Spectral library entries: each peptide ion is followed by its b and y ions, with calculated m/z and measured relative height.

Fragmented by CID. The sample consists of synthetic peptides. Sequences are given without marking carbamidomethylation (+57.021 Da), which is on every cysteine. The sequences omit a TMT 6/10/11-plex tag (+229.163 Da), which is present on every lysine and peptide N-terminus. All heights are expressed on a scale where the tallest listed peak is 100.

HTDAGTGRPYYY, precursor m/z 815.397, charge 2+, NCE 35
345.145 3 y2
367.229 9 b1
468.277 4 b2
513.270 12 b8 2+
583.304 87 b3
605.261 6 y4
643.328 7 b10 2+
654.341 4 b4
711.362 7 b5
724.860 28 b11 2+
761.362 2 y5
869.431 2 b7
919.431 2 y7
976.452 7 y8
1025.533 8 b8
1047.489 100 y9
1162.516 9 y10
1263.564 17 y11

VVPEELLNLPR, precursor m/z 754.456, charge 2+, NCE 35
272.172 3 y2
329.239 35 b1
385.256 1 y3
427.758 2 y7 2+
428.307 37 b2
499.299 3 y4
540.806 2 y9 2+
590.340 1 y10 2+
612.383 3 y5
654.402 8 b4
725.467 19 y6
783.445 18 b5
854.509 12 y7
896.529 9 b6
983.552 3 y8
1009.613 6 b7
1080.605 100 y9
1123.656 9 b8
1179.673 33 y10
1236.740 8 b9
1333.793 1 b10

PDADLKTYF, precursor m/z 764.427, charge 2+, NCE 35
442.250 88 b2
513.287 8 b3
549.832 46 b6 2+
600.355 42 b7 2+
601.319 4 y8 2+
628.314 100 b4
681.887 40 b8 2+
741.398 16 b5
787.455 12 y4
900.539 88 y5
1015.566 10 y6
1086.603 70 y7
1098.656 2 b6
1201.630 4 y8

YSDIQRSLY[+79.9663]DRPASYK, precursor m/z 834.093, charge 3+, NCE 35
376.276 12 y1
393.234 5 b1
397.734 3 y5 2+
475.785 100 y6 2+
480.266 4 b2
496.772 9 b6 2+
533.298 8 y7 2+
539.339 7 y2
540.288 2 b7 2+
595.292 84 b3
596.830 19 b8 2+
626.371 9 y3
654.813 9 y8 2+
697.408 12 y4
708.377 5 b4
711.355 4 y9 2+
718.345 6 b9 2+
754.871 20 y10 2+
775.858 42 b10 2+
794.461 61 y5
836.435 2 b5
853.909 15 b11 2+
896.951 5 y12 2+
937.954 5 b13 2+
950.562 29 y6
953.493 97 y13 2+
992.536 12 b6
1011.006 9 y14 2+
1054.522 18 y15 2+
1063.001 4 b15 2+
1065.589 2 y7
1079.568 2 b7
1192.652 6 b8
1308.619 2 y8
1435.682 3 b9
1550.709 18 b10

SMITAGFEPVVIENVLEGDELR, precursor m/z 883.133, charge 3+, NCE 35
288.203 11 y2
359.672 2 y6 2+
416.214 2 y7 2+
417.246 18 y3
448.243 4 b2
532.273 15 y4
561.327 16 b3
587.291 9 y10 2+
589.294 100 y5
643.833 11 y11 2+
662.374 11 b4
693.367 7 y12 2+
718.337 69 y6
733.412 25 b5
742.901 4 y13 2+
790.433 22 b6
791.428 27 y14 2+
831.421 40 y7
855.949 27 y15 2+
929.483 5 y16 2+
930.489 18 y8
937.501 38 b7
957.994 9 y17 2+
993.513 16 y18 2+
1044.036 5 y19 2+
1044.532 25 y9
1066.544 55 b8
1100.578 2 y20 2+
1163.597 4 b9
1166.099 7 y21 2+
1173.575 16 y10
1262.665 13 b10
1286.659 16 y11
1361.734 20 b11
1474.818 5 b12
1581.848 5 y14
1603.860 5 b13
1816.972 2 b15